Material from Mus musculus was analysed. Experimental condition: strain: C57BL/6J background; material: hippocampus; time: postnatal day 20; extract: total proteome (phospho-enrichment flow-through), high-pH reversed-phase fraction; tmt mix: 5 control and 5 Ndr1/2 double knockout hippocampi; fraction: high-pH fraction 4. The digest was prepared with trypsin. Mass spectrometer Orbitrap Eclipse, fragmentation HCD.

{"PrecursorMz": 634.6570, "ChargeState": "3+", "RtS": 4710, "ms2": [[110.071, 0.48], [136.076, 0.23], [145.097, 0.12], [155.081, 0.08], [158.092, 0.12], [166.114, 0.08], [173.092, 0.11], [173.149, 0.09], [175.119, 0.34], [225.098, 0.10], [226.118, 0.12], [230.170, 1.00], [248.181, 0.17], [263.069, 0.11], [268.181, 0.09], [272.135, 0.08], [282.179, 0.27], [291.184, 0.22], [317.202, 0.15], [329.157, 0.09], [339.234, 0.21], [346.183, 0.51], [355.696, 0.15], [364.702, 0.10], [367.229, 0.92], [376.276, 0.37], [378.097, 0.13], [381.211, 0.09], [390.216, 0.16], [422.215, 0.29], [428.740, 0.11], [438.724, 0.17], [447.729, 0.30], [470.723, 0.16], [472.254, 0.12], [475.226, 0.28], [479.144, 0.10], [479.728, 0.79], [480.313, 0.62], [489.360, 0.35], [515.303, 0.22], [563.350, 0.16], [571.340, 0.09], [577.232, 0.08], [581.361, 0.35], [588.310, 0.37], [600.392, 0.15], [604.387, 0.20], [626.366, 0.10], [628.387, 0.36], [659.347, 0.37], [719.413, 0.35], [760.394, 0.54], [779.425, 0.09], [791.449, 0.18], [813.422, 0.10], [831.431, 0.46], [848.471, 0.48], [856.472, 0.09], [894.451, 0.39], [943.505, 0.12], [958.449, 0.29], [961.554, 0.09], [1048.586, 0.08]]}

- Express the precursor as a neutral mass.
  The expression (m/z − 1.00728) × 3 evaluates to 1900.949 Da.

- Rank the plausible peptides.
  {"[+229.1629]-HLTM[+15.9949]DDLATALEGNR": "99%"}

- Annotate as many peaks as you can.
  {"y1+": 175.119, "y3+": 346.183, "y4+": 475.226, "y5+": 588.310, "y6+": 659.347, "y7+": 760.394, "y8+": 831.431, "b1+": 367.229, "b2+": 480.313, "b3+": 581.361, "b3++": 291.184, "b4++": 364.702, "b5++": 422.215, "b6+": 958.449, "b6++": 479.728, "y1-NH3+": 158.092, "y2-NH3+": 272.135, "y3-NH3+": 329.157, "y8-H2O+": 813.422, "b3-H2O+": 563.350, "b3-H2O++": 282.179, "b4-H2O++": 355.696, "b5-CH4SO+": 779.425, "b6-CH4SO+": 894.451, "b6-H2O++": 470.723, "a1+": 339.234, "internal AT-CO": 145.097, "internal AT-H2O": 155.081, "internal AT": 173.092, "internal M[+15.9949]D": 263.069, "internal M[+15.9949]DD": 378.097, "internal TM[+15.9949]DD": 479.144, "imm. H": 110.071, "tag ion": 230.170}
Probably mixed in: [+229.1629]-SPTLYGISHDDLK[+229.1629], 3+, precursor 635.36. Ions: y1+ 376.276, y2+ 489.360, b3+ 515.303, y3+ 604.387, b4+ 628.387, y4+ 719.413, b5+ 791.449, b6+ 848.471, y5+ 856.472, y6+ 943.505, b7+ 961.554, b8+ 1048.586